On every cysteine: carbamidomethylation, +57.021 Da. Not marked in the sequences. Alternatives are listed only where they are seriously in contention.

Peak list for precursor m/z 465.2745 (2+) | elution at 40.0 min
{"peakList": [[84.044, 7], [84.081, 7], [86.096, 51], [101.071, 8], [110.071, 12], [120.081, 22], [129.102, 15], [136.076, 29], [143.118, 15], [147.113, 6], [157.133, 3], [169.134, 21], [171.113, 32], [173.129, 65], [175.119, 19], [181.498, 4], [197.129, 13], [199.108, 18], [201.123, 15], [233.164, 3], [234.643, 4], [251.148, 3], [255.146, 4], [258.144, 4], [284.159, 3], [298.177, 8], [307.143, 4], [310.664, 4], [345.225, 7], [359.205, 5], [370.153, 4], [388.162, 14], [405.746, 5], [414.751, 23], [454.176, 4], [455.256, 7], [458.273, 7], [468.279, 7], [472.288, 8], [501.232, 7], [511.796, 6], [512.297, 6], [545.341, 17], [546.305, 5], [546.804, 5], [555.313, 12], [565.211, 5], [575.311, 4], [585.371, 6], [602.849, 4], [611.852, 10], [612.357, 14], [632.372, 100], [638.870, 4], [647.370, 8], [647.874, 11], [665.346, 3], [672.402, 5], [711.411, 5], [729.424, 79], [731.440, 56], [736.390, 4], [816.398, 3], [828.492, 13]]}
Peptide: TVGSLLSPR
Confidence in the match: 99%
Modified residues: none
Mass error: +0.3 ppm
Explained intensity: 35%
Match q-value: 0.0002
From protein: Uncharacterized protein (TGME49_268260, S8F0U0)
Residues: 337-345
Observed mass: 928.534 Da
Residues whose order the peaks leave open: S7-P8
Identified fragments: 86.096: imm. L/I, 173.129: a2, 175.119: y1, 201.123: b2, 255.146: y2-NH3, 258.144: b3, 359.205: y3, 405.746: y8-H2O²⁺, 414.751: y8²⁺, 472.288: y4, 585.371: y5, 672.402: y6, 711.411: y7-H2O, 729.424: y7, 828.492: y8
Another precursor seems to contribute: TPVSSLGIR, charge 2, m/z 465.27; its peaks: 199.108: b2, 298.177: b3, 345.225: y3, 545.341: y5, 632.372: y6, 731.440: y7

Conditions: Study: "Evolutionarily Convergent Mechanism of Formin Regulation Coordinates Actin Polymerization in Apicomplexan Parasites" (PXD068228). The sample material stems from Toxoplasma gondii ME49. Recorded for this sample: strain: ME49; extract: in-gel tryptic digest. Proteolytic enzyme: trypsin. Run on Orbitrap Eclipse.